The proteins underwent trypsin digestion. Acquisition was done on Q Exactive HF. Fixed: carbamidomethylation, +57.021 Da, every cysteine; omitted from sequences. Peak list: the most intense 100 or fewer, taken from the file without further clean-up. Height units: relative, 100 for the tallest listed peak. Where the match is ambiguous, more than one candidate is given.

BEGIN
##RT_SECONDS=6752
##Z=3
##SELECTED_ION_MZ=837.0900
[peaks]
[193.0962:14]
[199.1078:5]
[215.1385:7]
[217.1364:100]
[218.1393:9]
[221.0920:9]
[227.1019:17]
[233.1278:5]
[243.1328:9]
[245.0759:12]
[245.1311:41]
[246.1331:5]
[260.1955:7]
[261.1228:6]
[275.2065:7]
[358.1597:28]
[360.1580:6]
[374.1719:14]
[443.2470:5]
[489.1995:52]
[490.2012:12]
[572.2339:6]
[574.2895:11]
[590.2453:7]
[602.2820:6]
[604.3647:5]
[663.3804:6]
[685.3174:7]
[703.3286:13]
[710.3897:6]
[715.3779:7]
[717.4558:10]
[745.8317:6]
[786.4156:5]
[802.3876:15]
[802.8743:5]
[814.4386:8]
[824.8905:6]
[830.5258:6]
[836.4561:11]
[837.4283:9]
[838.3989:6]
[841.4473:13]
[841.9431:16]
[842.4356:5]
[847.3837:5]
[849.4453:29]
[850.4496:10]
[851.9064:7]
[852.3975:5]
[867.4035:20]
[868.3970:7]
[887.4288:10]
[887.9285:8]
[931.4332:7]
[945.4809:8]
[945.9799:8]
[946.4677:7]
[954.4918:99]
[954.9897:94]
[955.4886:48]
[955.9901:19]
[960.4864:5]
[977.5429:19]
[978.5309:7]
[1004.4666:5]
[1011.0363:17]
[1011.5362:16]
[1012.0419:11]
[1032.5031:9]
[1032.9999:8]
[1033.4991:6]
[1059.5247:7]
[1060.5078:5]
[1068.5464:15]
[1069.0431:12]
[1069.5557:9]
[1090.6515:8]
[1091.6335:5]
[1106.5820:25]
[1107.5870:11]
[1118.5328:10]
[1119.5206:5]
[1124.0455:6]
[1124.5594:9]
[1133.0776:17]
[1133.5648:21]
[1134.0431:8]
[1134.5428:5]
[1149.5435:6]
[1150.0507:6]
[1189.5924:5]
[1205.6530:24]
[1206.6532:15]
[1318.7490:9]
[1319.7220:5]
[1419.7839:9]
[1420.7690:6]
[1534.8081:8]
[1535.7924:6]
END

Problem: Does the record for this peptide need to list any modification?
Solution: No modifications to list.

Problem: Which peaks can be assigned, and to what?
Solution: 260.20: y2 +IK, 663.38: y5 +FQQ, 849.45: y7 +GE, 977.54: y8 +K, 1106.58: y9 +E, 1205.65: y10 +V, 1318.75: y11 +L, 1419.78: y12 +T, 710.39: y12(2+), 1534.81: y13 +D, 841.45: y14(2+) +F, 954.49: y16(2+) +PE, 1011.04: y17(2+) +L, 1068.55: y18(2+) +D, 1133.08: y19(2+) +E, 1189.59: y20(2+) +L, 245.13: b2 +ML, 374.17: b3 +E, 489.20: b4 +D, 602.28: b5 +L, 945.48: y16-H2O(2+), 1059.52: y18-H2O(2+), 1124.05: y19-H2O(2+), 1124.56: y19-NH3(2+), 217.14: a2, 574.29: a5, 199.11: internal-PE-CO, 215.14: internal-TL, 227.10: internal-PE, 243.13: internal-LE, 245.08: internal-ED, 358.16: internal-LED, 443.25: internal-TLVE, 590.25: internal-PEFDT, 703.33: internal-PEFDTL, 218.14: a2 13C, 246.13: b2 13C, 490.20: b4 13C, 841.94: y14(2+) 13C, 850.45: y7 13C, 945.98: y16-H2O(2+) 13C, 954.99: y16(2+) 13C, 955.49: y16(2+) 13C2, 955.99: y16(2+) 13C3, 1011.54: y17(2+) 13C, 1012.04: y17(2+) 13C2, 1069.04: y18(2+) 13C, 1107.59: y9 13C, 1206.65: y10 13C

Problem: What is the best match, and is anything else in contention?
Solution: MLEDLPEFDTLVEKGEFQQIK
Est. probability: 0.99

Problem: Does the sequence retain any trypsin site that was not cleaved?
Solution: 1, namely after K14.

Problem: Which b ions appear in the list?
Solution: b2, b3, b4 and b5.

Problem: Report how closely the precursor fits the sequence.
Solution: A theoretical m/z of 837.0892 puts the error at +0.9 ppm.

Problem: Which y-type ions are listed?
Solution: y2, y5, y7, y8, y9, y10, y11, y12, y13, y14, y16, y17, y18, y19 and y20.